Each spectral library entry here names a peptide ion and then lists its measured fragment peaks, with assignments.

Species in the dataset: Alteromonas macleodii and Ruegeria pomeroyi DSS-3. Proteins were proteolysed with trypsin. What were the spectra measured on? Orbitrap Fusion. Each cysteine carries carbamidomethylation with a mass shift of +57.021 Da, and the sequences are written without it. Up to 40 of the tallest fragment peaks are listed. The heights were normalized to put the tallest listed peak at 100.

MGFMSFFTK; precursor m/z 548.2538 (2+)
964.4571(100.0) y8
629.3280(92.2) y5
760.3680(75.8) y6
189.0690(73.0) b2
248.1601(68.5) y2
395.2281(63.4) y3
336.1368(56.4) b3
348.1367(31.1) internal-FMS-H2O
203.1175(31.1)
542.2989(29.8) y4
907.4384(28.7) y7
251.1209(27.4) internal-FM-CO
161.0741(23.8) a2
366.1479(20.1) internal-FMS
235.1075(18.3) internal-SF
230.1499(15.5) y2-H2O
177.1017(15.3) internal-GF-CO
249.1230(12.7) internal-FT
421.1869(12.6)
382.1748(12.6) internal-SFF
205.0970(12.2) internal-GF
405.1590(12.1)
207.1126(11.1) internal-SF-CO
742.3564(10.7) y6-H2O
483.2237(10.0) internal-SFFT
485.2240(9.7)
279.1164(9.6) internal-FM
423.1689(9.5) internal-GFMS
308.1420(9.3) a3
291.1151(8.7)
552.2268(8.6)
946.4497(8.5) y8-H2O
377.2192(8.3) y3-H2O
295.1437(8.3) internal-FF
611.3171(8.3) y5-H2O
307.1440(7.9)
219.0798(7.6) internal-MS
670.3774(6.6)
507.2066(6.5)
267.1485(6.2) internal-FF-CO
Est. probability: 99%

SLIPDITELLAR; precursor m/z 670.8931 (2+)
1027.5786(100.0) y9
201.1234(54.4) b2
173.1287(39.7) a2
213.0868(32.5) internal-PD
815.5010(28.8) y7
702.4127(24.7) y6
514.2939(23.1) y9++
930.5198(19.5) y8
183.1493(17.4) internal-IP-CO
175.1193(15.3) y1
583.3928(13.1)
185.0922(12.0) internal-PD-CO
472.3241(11.3) y4
601.3683(10.0) y5
246.1567(8.8) y2
982.5721(8.7)
326.1715(8.5) internal-IPD
157.1336(8.2) internal-LA-CO
895.5373(6.1)
838.5163(6.1)
211.1443(3.5) internal-IP
983.5608(3.4)
314.2078(3.4) b3
359.2416(3.1) y3
185.1288(2.9) internal-LA
683.8052(2.8)
486.0929(2.7)
215.1395(2.6) internal-IT
427.2212(2.5) internal-PDIT
169.1334(2.5)
441.0547(2.4)
155.0815(2.3)
197.1296(2.3) internal-IT-H2O
284.1704(2.2)
298.1773(2.2)
385.1378(2.2)
203.1019(2.1)
268.1665(2.1)
171.1125(2.0)
243.1339(1.9) internal-EL
Est. probability: 99%

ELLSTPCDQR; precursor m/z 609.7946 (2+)
675.2854(100.0) y5
215.1385(96.8) a2
863.3648(79.2) y7
303.1770(77.4) y2
243.1329(55.2) b2
976.4451(34.7) y8
175.1188(33.4) y1
755.3931(29.9)
246.0898(23.8)
197.1284(21.9)
776.3375(20.2) y6
201.1227(19.8) internal-LS
842.4246(18.6)
338.1454(18.0) y5++
827.3480(14.3)
257.1380(12.8)
225.1228(11.9) b2-H2O
407.2274(7.2)
199.1798(6.9)
171.0755(6.9)
218.0962(6.4)
246.1799(6.3)
587.3122(6.0)
285.1342(5.9)
378.7049(5.2)
338.2069(5.2) b3-H2O
630.3554(5.1)
173.1284(5.0) internal-LS-CO
732.3034(5.0)
1025.4973(4.8)
578.2380(4.5) y4
279.1329(4.5)
183.1127(4.4) internal-LS-H2O
187.1078(4.0)
373.1164(4.0) internal-PCD
201.0688(3.9)
242.1488(3.9)
285.1636(3.9) y2-H2O
286.1461(3.9) y2-NH3
388.6700(3.8) y6++
Est. probability: 99%

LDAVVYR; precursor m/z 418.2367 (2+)
607.3549(100.0) y5
722.3813(74.5) y6
229.1178(55.5) b2
437.2500(53.4) y3
201.1230(38.2) a2
175.1186(32.1) y1
536.3183(31.6) y4
183.1125(25.8)
321.1550(25.4) y2-NH3
300.1547(16.6) b3
338.1814(15.3) y2
286.1389(11.8) internal-DAV
420.2232(9.8) y3-NH3
353.2175(8.7)
235.1436(7.1) internal-VY-CO
171.1125(6.9) internal-AV
206.0921(6.7)
158.0921(6.4) y1-NH3
157.1333(6.1)
270.1806(5.5) internal-AVV
263.1386(4.8) internal-VY
187.0711(4.6) internal-DA
385.2079(3.5) internal-DAVV
254.1493(3.5)
704.3716(3.2) y6-H2O
705.3614(2.7) y6-NH3
550.2655(2.3)
159.0760(2.3) internal-DA-CO
278.1495(2.2)
272.1629(2.2) a3
371.2281(1.9)
240.1339(1.9)
590.3303(1.7) y5-NH3
605.2863(1.7)
156.1017(1.6)
282.1441(1.5) b3-H2O
402.2123(1.4)
171.1487(1.4) internal-VV-CO
199.1436(1.3) internal-VV
157.1079(1.2) y1-H2O
Est. probability: 99%

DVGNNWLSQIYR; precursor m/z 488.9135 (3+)
187.1074(100.0) a2
666.3557(88.8) y5
159.0912(53.5) imm(W)
175.1186(50.9) y1
779.4413(42.1) y6
619.3397(26.1)
451.2657(23.1) y3
215.1024(18.5) b2
338.1815(17.4) y2
579.3237(10.6) y4
216.0983(10.1) internal-SQ
517.2743(9.5)
487.3003(9.1)
672.4211(9.1)
172.0724(8.6) internal-GN
187.0721(8.4)
157.1336(8.3)
588.3116(8.0)
244.0928(8.0)
201.1240(7.9) internal-LS
321.1557(7.9) y2-NH3
159.0791(7.8)
965.5199(7.4) y7
329.1847(7.0)
563.3036(6.7)
729.4437(6.6)
359.2366(6.5)
158.0923(6.5) y1-NH3
600.3788(6.4)
273.1351(5.8)
472.2794(5.6)
286.1144(5.6) internal-GNN
357.1781(5.5)
230.1125(5.1)
169.0972(4.8)
260.1984(4.7)
274.6116(4.7)
287.1374(4.6)
155.0815(4.4)
199.1806(4.2)
Est. probability: 99%

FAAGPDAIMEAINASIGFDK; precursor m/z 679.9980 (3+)
249.1601(100.0)
466.2305(86.0) y4
851.4270(80.0) y8
743.3785(70.4) b8
737.3807(52.0) y7
191.1176(51.8) a2
666.3379(51.4) y6
175.1186(46.0)
742.8998(44.9)
579.3083(43.6) y5
277.1543(41.0)
261.0903(39.9) internal-ME
964.5056(39.7) y9
219.1127(39.3) b2
262.1391(37.6) y2
630.2875(33.4) b7
157.1332(30.8) internal-AI-CO
215.1387(30.6)
637.8334(29.7)
1173.6031(28.0)
1164.5815(27.0) y11
211.1439(25.5)
183.1491(25.4)
897.4999(25.2)
1035.5425(25.1) y10
834.3942(25.1) y8-NH3
284.1241(15.9) internal-PDA
412.1805(15.8)
341.1451(15.6) internal-AGPD
249.1231(15.4)
760.4303(15.4)
185.1283(14.8) internal-AI
409.2077(14.3) y3
244.1658(14.2)
185.1647(14.1)
842.4243(14.0)
1003.4573(13.9) b10
1027.5480(13.6)
798.9189(13.5)
201.1238(13.4) internal-SI
Est. probability: 90%